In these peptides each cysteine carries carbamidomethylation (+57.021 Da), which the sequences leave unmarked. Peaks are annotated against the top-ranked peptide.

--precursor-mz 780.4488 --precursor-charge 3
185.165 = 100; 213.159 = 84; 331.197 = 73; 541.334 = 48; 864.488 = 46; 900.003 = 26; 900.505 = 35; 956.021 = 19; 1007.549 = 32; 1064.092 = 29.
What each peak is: 331.197: y3 +PSK; 864.488: y16(2+); 1007.549: y19(2+) +SQA; 1064.092: y20(2+) +L; 213.159: b2 +LV; 541.334: b5 +LSQ; 900.003: b17(2+); 185.165: a2; 900.505: b17(2+)+i
Proposed peptides:
1) LVLSQAGQQVVVKDGYIPLPSK	0.90
Modifications: none; Chemical formula: C107H179N27O31; Intensity explained: 96%; Backbone bonds with an ion: 6 of 21; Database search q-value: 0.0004; Precursor neutral mass: 2338.325 Da; Order not fixed by the main ion series: L1-V2, S4-Q5, G7-I17, P18-L19, P20-K22

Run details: For digestion, trypsin was used. Spectra from Orbitrap Astral.